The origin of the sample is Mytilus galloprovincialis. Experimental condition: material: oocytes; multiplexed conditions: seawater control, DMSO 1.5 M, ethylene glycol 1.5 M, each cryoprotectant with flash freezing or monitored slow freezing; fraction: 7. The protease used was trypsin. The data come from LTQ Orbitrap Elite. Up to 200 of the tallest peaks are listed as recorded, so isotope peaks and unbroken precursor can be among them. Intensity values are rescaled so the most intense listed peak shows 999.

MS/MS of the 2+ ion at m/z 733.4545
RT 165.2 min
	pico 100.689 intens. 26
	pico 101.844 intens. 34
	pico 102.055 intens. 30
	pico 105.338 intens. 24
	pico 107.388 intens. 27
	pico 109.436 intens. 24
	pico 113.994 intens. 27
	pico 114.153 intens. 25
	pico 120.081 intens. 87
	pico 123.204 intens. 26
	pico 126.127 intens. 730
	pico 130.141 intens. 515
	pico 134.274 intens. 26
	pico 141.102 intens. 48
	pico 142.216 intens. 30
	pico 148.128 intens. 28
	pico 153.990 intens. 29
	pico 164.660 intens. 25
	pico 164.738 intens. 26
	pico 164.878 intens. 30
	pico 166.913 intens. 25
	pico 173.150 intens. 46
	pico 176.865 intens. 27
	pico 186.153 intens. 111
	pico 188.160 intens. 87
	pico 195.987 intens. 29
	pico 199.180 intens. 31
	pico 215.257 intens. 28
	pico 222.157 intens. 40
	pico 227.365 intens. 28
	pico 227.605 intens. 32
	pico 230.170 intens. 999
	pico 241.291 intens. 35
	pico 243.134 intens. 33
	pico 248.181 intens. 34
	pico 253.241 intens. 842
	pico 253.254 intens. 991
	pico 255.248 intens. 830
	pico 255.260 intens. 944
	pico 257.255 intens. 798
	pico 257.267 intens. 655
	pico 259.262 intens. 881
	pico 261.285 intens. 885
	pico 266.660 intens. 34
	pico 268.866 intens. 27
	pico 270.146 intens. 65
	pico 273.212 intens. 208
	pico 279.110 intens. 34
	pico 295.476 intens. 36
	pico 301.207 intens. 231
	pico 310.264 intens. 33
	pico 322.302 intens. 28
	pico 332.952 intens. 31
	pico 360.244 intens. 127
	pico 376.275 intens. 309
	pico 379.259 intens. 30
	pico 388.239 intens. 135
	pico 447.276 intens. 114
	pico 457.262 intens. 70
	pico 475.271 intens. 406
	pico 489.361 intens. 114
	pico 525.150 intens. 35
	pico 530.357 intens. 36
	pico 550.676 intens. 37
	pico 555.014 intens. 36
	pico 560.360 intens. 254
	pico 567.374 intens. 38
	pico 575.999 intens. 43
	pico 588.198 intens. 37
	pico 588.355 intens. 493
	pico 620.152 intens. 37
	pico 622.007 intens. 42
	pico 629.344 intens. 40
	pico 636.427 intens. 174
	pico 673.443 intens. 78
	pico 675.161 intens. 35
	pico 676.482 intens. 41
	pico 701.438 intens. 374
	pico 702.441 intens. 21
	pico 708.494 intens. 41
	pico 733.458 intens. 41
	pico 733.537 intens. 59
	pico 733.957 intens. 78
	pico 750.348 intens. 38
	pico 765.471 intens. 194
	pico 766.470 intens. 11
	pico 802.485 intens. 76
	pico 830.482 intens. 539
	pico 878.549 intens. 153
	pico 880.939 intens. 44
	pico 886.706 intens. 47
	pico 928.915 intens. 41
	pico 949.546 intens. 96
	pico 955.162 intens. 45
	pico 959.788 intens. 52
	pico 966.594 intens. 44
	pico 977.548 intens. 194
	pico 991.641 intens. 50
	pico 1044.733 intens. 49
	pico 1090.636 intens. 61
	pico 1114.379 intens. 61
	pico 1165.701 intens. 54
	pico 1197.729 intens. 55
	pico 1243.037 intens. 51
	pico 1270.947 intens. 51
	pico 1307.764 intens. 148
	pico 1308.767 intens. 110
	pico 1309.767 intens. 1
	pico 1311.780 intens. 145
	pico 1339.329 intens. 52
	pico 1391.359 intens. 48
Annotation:
- y1, 376.28
- y2, 489.36
- y3, 636.43
- y4, 765.47
- y5, 878.55
- y6, 991.64
- y8, 1165.70
- b1, 301.21
- b2, 388.24
- b3, 475.27
- b4, 588.36
- b5, 701.44
- b6, 830.48
- b7, 977.55
- b8, 1090.64
- b3-H2O, 457.26
- a1, 273.21
- a2, 360.24
- a3, 447.28
- a4, 560.36
- a5, 673.44
- a6, 802.49
- precursor++, 733.46
- E immonium, 102.06
- F immonium, 120.08
- whole tag, 230.17
- reporter, 126.13
- reporter, 130.14
- b5 iso1, 702.44
- y4 iso1, 766.47
Top candidate: [TMT6plex]-ASSLLEFLK[TMT6plex]
Match confidence: 99%
Modifications: a TMT 6/10/11-plex tag on the N-terminus and a TMT 6/10/11-plex tag on K9; Monoisotopic mass: 1464.8958 Da; Mass error: -0.9 ppm; Bonds covered: 8 of 8